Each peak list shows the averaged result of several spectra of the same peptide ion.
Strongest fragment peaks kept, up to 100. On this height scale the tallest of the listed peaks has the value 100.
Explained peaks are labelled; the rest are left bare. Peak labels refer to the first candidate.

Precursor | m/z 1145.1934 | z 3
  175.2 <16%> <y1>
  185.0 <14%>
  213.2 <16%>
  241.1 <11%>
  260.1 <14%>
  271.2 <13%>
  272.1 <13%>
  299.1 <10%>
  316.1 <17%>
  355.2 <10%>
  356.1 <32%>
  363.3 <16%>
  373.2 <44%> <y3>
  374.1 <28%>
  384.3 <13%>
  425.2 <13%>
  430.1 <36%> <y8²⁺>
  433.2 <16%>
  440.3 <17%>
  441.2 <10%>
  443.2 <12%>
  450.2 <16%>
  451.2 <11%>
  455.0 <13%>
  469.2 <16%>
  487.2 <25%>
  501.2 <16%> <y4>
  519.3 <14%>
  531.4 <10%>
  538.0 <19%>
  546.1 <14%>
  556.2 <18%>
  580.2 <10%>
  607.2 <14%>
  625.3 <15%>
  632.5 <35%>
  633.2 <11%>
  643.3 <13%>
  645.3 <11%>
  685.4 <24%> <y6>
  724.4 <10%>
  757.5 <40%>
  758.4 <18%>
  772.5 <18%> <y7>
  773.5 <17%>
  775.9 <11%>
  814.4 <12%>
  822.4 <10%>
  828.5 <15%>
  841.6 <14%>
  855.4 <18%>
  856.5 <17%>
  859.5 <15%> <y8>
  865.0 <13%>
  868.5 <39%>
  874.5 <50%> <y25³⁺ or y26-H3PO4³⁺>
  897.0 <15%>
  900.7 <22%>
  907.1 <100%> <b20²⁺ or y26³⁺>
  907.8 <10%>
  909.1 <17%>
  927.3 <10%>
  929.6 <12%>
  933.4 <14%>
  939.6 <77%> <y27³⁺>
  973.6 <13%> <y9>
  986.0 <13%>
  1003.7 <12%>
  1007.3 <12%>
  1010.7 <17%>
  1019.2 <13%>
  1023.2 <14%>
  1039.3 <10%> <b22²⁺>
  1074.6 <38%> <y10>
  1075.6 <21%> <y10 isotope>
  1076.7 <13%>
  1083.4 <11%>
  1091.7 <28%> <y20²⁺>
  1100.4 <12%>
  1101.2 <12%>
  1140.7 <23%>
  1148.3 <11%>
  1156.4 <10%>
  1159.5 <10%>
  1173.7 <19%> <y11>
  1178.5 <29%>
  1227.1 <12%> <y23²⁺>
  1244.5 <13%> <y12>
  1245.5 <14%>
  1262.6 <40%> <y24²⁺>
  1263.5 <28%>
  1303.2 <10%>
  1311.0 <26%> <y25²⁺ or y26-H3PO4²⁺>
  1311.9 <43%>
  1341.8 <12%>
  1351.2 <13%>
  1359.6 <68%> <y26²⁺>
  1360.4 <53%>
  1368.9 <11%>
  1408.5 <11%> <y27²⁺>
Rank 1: ASDGGGSSPPPASSPYGRPSS(+79.97)PLAVTNSSPSQPTR (uncertain) or ASDGGGSSPPPASS(+79.97)PYGRPSSPLAVTNSSPSQPTR (uncertain) or ASDGGGSSPPPAS(+79.97)SPYGRPSSPLAVTNSSPSQPTR (outside chance) or ASDGGGSSPPPASSPYGRPS(+79.97)SPLAVTNSSPSQPTR (outside chance)

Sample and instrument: Source species: Zea mays. Note that fragmentation was by HCD. Fragment tolerance: 0.5 m/z.